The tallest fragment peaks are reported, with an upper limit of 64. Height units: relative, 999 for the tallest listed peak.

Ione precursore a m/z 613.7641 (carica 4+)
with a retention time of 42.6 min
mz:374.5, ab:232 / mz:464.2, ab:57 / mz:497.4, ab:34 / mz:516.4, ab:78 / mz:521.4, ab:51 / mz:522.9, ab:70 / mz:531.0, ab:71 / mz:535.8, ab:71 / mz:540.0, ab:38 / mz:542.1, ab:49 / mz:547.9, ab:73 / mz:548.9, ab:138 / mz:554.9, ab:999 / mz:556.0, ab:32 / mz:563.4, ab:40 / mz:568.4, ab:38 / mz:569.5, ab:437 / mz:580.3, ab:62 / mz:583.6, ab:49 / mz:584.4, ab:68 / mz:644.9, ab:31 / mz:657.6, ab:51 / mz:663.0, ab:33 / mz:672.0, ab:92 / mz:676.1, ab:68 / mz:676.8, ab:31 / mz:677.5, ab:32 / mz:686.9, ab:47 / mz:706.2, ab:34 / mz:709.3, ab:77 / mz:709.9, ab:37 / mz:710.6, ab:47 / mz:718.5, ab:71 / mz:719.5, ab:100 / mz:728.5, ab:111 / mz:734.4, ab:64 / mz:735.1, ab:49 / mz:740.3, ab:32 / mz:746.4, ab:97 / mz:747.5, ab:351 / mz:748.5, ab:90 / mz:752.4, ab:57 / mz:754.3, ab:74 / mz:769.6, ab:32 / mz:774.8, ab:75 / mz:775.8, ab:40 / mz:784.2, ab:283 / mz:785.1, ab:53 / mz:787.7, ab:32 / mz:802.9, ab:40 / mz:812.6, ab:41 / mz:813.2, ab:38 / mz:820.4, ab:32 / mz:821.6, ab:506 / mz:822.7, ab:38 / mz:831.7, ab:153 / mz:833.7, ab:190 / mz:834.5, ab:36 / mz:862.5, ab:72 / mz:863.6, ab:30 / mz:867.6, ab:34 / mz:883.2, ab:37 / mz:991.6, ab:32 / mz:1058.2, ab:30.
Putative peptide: TPEVTC[Carbamidomethyl]VVVDVSHEDPEVQFK plus a calcium ion in place of two protons (+37.947 Da), site not determined
Estimated confidence: fairly confident, 90%
Runners-up: none in contention
Taxon: Homo sapiens; Measured neutral mass: 2451.027 Da
Peak labels: 374.5 is y6(2+), 521.4 is y4, 569.5 is b10(2+), 747.5 is y6, 748.5 is y6 isotope, 784.2 is y13(2+), 833.7 is y14(2+), 862.5 is y7, 863.6 is y7 isotope, 991.6 is y8

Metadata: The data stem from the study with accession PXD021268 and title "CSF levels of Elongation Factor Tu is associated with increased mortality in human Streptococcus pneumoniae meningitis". The sample material stems from Homo sapiens. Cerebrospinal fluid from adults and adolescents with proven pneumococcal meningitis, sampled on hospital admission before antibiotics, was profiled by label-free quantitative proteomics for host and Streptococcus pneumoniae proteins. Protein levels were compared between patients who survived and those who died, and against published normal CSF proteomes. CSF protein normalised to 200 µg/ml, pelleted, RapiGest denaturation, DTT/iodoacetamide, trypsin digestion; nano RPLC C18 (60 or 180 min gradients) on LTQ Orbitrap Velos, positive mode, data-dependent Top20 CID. Experimental condition: material: cerebrospinal fluid; clinical group: pneumococcal meningitis; time: hospital admission, before antibiotics. Proteins were proteolysed with trypsin. Fragmentation used: CID. Low-resolution MS/MS; allow 0.5 m/z on fragment masses.